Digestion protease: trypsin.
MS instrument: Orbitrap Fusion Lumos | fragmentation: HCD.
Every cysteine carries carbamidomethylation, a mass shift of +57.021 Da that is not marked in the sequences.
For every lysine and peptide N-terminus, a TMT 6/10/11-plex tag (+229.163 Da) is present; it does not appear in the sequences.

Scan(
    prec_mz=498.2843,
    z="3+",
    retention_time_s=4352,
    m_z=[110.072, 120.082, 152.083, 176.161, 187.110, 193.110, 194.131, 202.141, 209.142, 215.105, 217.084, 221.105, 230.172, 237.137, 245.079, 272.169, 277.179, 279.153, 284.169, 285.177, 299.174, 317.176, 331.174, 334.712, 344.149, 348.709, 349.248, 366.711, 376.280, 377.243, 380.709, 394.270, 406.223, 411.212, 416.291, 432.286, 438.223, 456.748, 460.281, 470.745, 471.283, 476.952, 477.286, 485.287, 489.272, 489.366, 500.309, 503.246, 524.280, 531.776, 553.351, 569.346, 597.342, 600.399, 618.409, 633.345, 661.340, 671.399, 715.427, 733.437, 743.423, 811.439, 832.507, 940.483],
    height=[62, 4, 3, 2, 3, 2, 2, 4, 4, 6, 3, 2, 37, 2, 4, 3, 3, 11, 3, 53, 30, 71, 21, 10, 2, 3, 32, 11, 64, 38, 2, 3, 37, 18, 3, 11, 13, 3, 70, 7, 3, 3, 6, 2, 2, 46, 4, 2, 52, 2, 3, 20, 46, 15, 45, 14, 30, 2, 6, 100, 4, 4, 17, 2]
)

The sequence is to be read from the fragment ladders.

Given a precursor m/z of 498.2843 and a charge of 3+, the neutral mass equals 1491.831 Da.

y ladder, read from the C-terminal end, beginning with water plus a proton (19.018):
y1 376.280: +357.262 = K(+229.16)
y2 489.366: +113.086 = L/I
y3 618.409: +129.043 = E
y4 733.437: +115.028 = D
y5 832.507: +99.070 = V
Interval from the last y ion to the full peptide (MH+): 660.33 = a gap of unknown composition

b-ion series, N-terminus onward, starting at 1.007 (a proton):
b1 377.243: +376.236 = F with the terminal +229.16
b2 524.280: +147.037 = M(+15.99)
b3 661.340: +137.060 = H

Peptide matched to the spectrum: FM[Oxidation]HVDELK, computed mass 1491.816 Da. Note that the steps do not separate L from I.

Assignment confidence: very high, 99%
Assigned peaks: 733.437 -> y4 | 460.281 -> b2-CH4SO | 376.280 -> y1 | 110.072 -> immonium H | 524.280 -> b2 | 489.366 -> y2 | 597.342 -> b3-CH4SO | 618.409 -> y3 | 377.243 -> b1 | 230.172 -> tag ion | 349.248 -> a1 | 661.340 -> b3 | 331.174 -> b3²⁺ | 832.507 -> y5 | 600.399 -> y3-H2O | 633.345 -> a3 | 438.223 -> b5²⁺ | 715.427 -> y4-H2O | 215.105 -> internal-VD | 811.439 -> b5-CH4SO | 245.079 -> internal-DE | 120.082 -> immonium F | 209.142 -> internal-HV-CO | 476.952 -> precursor-CH4SO³⁺ | 217.084 -> internal-DE-CO | 187.110 -> internal-VD-CO | 940.483 -> b6-CH4SO | 344.149 -> internal-VDE | 237.137 -> internal-HV | 485.287 -> y6²⁺ | 380.709 -> b4²⁺